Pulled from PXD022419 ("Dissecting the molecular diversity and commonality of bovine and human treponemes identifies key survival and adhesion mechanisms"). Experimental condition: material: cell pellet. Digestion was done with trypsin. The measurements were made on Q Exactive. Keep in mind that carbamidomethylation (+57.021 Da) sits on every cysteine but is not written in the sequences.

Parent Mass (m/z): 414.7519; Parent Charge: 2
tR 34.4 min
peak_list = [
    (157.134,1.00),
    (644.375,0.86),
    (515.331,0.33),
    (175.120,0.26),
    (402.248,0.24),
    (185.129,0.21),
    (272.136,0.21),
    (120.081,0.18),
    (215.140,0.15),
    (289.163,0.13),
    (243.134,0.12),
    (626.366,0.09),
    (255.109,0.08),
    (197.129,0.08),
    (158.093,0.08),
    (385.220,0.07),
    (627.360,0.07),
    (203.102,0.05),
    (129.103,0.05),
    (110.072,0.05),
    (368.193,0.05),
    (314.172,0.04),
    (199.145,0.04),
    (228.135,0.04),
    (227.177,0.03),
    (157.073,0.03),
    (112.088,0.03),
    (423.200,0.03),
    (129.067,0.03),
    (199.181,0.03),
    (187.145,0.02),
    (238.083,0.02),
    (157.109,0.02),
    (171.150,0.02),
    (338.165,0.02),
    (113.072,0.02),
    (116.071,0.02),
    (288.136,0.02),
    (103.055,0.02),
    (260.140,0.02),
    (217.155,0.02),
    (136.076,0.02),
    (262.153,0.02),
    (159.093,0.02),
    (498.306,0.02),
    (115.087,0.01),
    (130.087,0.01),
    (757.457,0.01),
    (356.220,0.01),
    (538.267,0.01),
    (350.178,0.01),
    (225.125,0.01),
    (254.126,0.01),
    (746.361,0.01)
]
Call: AIEIINR
Probability: 98%
Mass error: +3.3 ppm | Matched intensity: 79% | Cleavages seen: 6 of 6 | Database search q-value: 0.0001 | Measured neutral mass: 827.489 Da | Order not fixed by the main ion series: none
Fragment assignments:
immonium R-NH3 112.088
y1-H2O 157.109
a2 157.134
y1-NH3 158.093
y1 175.120
b2 185.129
internal-II-CO 199.181
internal-IE-CO 215.140
internal-IE-H2O 225.125
internal-II 227.177
internal-IN 228.135
internal-IE 243.134
y2-NH3 272.136
y2 289.163
b3 314.172
internal-IEI 356.220
y3-NH3 385.220
y3 402.248
y4-NH3 498.306
y4 515.331
y5-H2O 626.366
y5 644.375
y6 757.457